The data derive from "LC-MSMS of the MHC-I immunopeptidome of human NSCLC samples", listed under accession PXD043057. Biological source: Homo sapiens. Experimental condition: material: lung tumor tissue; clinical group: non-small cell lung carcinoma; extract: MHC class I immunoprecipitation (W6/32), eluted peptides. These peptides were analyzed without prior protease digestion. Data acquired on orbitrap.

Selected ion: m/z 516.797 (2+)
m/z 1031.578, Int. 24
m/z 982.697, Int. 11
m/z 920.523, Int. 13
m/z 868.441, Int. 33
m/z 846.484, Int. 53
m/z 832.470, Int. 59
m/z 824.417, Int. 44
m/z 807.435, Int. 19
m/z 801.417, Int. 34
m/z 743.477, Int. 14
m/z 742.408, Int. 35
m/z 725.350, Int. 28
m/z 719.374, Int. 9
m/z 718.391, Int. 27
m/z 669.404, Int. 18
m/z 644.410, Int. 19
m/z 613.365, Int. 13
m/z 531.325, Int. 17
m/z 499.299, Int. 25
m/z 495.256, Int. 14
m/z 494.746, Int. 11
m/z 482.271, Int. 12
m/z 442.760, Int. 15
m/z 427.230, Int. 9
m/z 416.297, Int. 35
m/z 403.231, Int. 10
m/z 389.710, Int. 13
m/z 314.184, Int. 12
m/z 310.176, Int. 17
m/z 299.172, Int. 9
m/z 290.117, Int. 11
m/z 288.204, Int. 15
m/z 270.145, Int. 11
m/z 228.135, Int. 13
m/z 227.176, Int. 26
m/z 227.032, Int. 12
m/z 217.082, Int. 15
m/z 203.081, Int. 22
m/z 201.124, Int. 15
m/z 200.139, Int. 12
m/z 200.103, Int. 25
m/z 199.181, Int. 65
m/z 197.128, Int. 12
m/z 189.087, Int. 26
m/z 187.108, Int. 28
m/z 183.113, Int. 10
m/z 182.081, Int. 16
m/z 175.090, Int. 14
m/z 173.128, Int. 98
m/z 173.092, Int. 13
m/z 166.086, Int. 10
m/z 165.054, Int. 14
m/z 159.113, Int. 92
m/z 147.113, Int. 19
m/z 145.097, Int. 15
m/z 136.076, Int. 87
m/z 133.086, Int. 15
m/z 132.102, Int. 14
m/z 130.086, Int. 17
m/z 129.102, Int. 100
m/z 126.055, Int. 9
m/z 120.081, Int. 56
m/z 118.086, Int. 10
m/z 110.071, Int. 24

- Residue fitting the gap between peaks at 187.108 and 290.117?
  A gap of 103.009 fits cysteine (C), residue mass 103.009.

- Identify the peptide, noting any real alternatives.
  #1 SVCVLDLRK	99%

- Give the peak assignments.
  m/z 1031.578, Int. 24 [unknown]
m/z 982.697, Int. 11 [unknown]
m/z 920.523, Int. 13 [unknown]
m/z 868.441, Int. 33 [unknown]
m/z 846.484, Int. 53 [y(7)]
m/z 832.470, Int. 59 [unknown]
m/z 824.417, Int. 44 [unknown]
m/z 807.435, Int. 19 [unknown]
m/z 801.417, Int. 34 [unknown]
m/z 743.477, Int. 14 [y(6)]
m/z 742.408, Int. 35 [unknown]
m/z 725.350, Int. 28 [unknown]
m/z 719.374, Int. 9 [unknown]
m/z 718.391, Int. 27 [unknown]
m/z 669.404, Int. 18 [unknown]
m/z 644.410, Int. 19 [y(5)]
m/z 613.365, Int. 13 [unknown]
m/z 531.325, Int. 17 [y(4)]
m/z 499.299, Int. 25 [unknown]
m/z 495.256, Int. 14 [unknown]
m/z 494.746, Int. 11 [unknown]
m/z 482.271, Int. 12 [unknown]
m/z 442.760, Int. 15 [unknown]
m/z 427.230, Int. 9 [unknown]
m/z 416.297, Int. 35 [y(3)]
m/z 403.231, Int. 10 [unknown]
m/z 389.710, Int. 13 [unknown]
m/z 314.184, Int. 12 [unknown]
m/z 310.176, Int. 17 [unknown]
m/z 299.172, Int. 9 [unknown]
m/z 290.117, Int. 11 [b(3)]
m/z 288.204, Int. 15 [unknown]
m/z 270.145, Int. 11 [unknown]
m/z 228.135, Int. 13 [unknown]
m/z 227.176, Int. 26 [unknown]
m/z 227.032, Int. 12 [unknown]
m/z 217.082, Int. 15 [unknown]
m/z 203.081, Int. 22 [unknown]
m/z 201.124, Int. 15 [unknown]
m/z 200.139, Int. 12 [unknown]
m/z 200.103, Int. 25 [unknown]
m/z 199.181, Int. 65 [unknown]
m/z 197.128, Int. 12 [unknown]
m/z 189.087, Int. 26 [unknown]
m/z 187.108, Int. 28 [b(2)]
m/z 183.113, Int. 10 [unknown]
m/z 182.081, Int. 16 [unknown]
m/z 175.090, Int. 14 [unknown]
m/z 173.128, Int. 98 [unknown]
m/z 173.092, Int. 13 [unknown]
m/z 166.086, Int. 10 [unknown]
m/z 165.054, Int. 14 [unknown]
m/z 159.113, Int. 92 [a(2)]
m/z 147.113, Int. 19 [y(1)]
m/z 145.097, Int. 15 [unknown]
m/z 136.076, Int. 87 [unknown]
m/z 133.086, Int. 15 [unknown]
m/z 132.102, Int. 14 [unknown]
m/z 130.086, Int. 17 [y(1)-NH3]
m/z 129.102, Int. 100 [y(1)-H2O]
m/z 126.055, Int. 9 [unknown]
m/z 120.081, Int. 56 [unknown]
m/z 118.086, Int. 10 [unknown]
m/z 110.071, Int. 24 [unknown]